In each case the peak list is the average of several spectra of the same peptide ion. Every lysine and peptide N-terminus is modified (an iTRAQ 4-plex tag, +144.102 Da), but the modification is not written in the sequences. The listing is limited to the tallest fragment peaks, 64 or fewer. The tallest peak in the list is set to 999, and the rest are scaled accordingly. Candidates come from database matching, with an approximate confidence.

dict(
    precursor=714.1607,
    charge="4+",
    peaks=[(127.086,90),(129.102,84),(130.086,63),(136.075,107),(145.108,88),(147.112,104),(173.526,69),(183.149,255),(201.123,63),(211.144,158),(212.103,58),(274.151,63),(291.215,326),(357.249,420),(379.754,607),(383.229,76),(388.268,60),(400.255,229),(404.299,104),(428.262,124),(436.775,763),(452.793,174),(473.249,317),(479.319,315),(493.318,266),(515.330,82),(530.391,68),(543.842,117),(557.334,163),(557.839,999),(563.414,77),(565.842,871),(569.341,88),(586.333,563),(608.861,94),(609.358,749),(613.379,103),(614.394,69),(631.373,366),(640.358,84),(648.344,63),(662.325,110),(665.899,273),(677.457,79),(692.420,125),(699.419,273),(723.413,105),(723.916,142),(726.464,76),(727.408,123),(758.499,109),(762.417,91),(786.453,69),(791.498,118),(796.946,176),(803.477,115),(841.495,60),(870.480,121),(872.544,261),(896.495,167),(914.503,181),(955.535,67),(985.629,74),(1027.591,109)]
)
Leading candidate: LKLDNIEFFDISPELNNKK 99%
Intensity explained: 58%
Fragment annotation: 145.108: whole tag, 201.123: IS internal, 291.215: y1, 379.754: b4^2+, 428.262: b5-NH3^2+, 436.775: b5^2+, 452.793: y5^2+, 493.318: b6^2+, 530.391: b2, 557.334: y7-NH3^2+, 557.839: b7^2+, 563.414: y2, 565.842: y7^2+, 609.358: y8^2+, 631.373: b8^2+, 665.899: y9^2+, 677.457: y3, 723.413: y10^2+, 723.916: y10^2+ M+1, 758.499: b4, 762.417: b10^2+, 791.498: y4, 796.946: y11^2+, 870.480: y12^2+, 872.544: b5, 985.629: b6

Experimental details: The sample was taken from Plasmodium falciparum. The spectra were recorded with HCD fragmentation.